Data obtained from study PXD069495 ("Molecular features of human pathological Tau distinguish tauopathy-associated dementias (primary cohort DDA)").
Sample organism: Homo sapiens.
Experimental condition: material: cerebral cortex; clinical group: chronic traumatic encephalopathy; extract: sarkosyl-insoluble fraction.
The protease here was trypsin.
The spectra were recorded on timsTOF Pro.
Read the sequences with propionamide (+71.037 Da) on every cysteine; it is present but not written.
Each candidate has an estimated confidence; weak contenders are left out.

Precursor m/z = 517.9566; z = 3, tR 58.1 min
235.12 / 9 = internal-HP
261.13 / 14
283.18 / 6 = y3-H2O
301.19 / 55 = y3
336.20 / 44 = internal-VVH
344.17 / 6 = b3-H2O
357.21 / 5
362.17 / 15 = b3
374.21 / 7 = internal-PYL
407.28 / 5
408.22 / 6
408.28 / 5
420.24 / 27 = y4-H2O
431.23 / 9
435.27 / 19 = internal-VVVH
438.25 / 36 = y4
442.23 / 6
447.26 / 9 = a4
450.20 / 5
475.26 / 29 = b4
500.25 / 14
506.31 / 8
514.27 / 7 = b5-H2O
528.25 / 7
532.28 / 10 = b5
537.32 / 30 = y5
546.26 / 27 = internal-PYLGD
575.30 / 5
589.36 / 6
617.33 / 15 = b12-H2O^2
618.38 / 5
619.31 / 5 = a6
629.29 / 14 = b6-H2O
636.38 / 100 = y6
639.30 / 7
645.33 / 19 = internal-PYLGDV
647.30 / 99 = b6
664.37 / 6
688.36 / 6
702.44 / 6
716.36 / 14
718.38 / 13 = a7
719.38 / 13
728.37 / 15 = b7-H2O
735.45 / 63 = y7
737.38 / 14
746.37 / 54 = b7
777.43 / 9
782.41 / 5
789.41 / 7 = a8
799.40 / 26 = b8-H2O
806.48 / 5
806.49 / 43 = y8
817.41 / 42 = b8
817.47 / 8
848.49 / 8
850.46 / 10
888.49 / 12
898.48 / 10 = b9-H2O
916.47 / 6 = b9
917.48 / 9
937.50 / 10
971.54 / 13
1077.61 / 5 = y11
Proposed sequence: TPYLGDVAVVVHPGK
Probability correct: 0.90
Could also be: PTYLGDVAVVVHPGK, 0.05
Calculated monoisotopic mass: 1550.8457 Da
Cleavages seen: 10 of 14
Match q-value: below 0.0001
Protein: Dihydropyrimidinase-related protein 5 (DPYSL5, Q9BPU6)
Residues: 490-504
Species: Homo sapiens
Observed mass: 1550.848 Da
Residues the ladder does not order: T1-Y3, P13-K15